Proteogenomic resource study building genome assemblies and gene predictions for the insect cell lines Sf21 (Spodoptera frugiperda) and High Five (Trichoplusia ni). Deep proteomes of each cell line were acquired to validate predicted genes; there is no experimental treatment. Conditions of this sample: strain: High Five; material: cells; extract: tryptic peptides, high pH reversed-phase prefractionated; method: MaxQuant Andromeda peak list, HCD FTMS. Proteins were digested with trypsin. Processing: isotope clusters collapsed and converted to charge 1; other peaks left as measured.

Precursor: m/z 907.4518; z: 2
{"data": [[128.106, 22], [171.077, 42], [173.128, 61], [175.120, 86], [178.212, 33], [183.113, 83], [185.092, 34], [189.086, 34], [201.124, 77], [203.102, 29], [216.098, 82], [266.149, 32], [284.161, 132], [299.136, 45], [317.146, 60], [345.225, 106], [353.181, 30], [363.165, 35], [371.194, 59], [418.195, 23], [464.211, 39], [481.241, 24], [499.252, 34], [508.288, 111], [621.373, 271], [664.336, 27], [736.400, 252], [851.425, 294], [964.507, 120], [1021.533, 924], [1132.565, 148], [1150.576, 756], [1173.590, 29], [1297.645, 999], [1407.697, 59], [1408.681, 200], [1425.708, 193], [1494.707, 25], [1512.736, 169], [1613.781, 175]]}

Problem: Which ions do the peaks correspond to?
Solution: 171.077 internal TS-H2O; 173.128 a(2); 175.120 y(1); 183.113 b(2)-H2O; 185.092 internal TT-H2O; 189.086 internal TS; 201.124 b(2); 203.102 internal TT; 216.098 internal SQ; 284.161 b(3)-H2O; 299.136 internal TSQ-H2O; 317.146 internal TSQ; 345.225 y(3); 363.165 internal SQF; 371.194 b(4)-H2O; 418.195 internal TTSQ; 464.211 internal TSQF; 499.252 b(5)-H2O; 508.288 y(4); 621.373 y(5); 664.336 b(6); 736.400 y(6); 851.425 y(7); 964.507 y(8); 1021.533 y(9); 1132.565 y(10)-H2O; 1150.576 y(10); 1297.645 y(11); 1407.697 y(12)-H2O; 1408.681 y(12)-NH3; 1425.708 y(12); 1512.736 y(13); 1613.781 y(14)

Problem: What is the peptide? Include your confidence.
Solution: VTTSQFEGLDDLYGLR
Posterior probability: 0.99

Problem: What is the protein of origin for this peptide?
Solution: Toll-like receptor 6 (LOC113498319, A0A7E5W1D5, Trichoplusia ni), residues 483 to 498.

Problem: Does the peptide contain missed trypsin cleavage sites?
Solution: None.

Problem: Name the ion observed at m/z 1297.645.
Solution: m/z 1297.645 corresponds to y(11), i.e. the last 11 residues (FEGLDDLYGLR), charge 1+.

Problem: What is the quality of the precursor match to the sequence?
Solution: The theoretical value, m/z 907.4520, yields a relative error of -0.2 ppm.